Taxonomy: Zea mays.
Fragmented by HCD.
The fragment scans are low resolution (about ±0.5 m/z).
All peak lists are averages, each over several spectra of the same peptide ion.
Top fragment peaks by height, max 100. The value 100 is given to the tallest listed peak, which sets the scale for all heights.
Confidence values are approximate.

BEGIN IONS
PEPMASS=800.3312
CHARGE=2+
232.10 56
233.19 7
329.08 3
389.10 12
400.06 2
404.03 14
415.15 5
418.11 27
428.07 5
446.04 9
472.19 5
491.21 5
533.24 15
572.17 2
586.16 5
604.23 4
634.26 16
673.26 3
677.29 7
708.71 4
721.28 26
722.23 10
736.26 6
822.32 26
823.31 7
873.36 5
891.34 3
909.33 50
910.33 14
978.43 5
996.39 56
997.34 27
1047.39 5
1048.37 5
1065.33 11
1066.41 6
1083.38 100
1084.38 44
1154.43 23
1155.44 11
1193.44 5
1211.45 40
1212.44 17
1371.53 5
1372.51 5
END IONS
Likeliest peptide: LDC(cam)GASSSTSTDADGR
Confidence: 99%
Calculated monoisotopic mass: 1598.6478 Da; Residues whose order the peaks leave open: L1-D2, D12-D14, G15-R16
Ions assigned:
- y11, 1083.38
- y10, 996.39
- y2, 232.10
- y9, 909.33
- y11 13C, 1084.38
- y13, 1211.45
- y4 or a4, 418.11
- y10 13C, 997.34
- y8, 822.32
- y7, 721.28
- y12, 1154.43
- y13 13C, 1212.44
- y6, 634.26
- y5, 533.24
- y9 13C, 910.33
- b3, 389.10
- y12 13C, 1155.44
- y11-H2O, 1065.33
- y7 13C, 722.23
- b4, 446.04
- y14-H2O(2+), 677.29
- y8 13C, 823.31
- y14, 1371.53
- b4-H2O, 428.07
- y14 13C, 1372.51
- y13-H2O, 1193.44
- y10-H2O, 978.43
- b6-H2O, 586.16
- b6, 604.23
- b7-H2O, 673.26
- y9-H2O, 891.34
- y3-H2O, 329.08
- y4-H2O, 400.06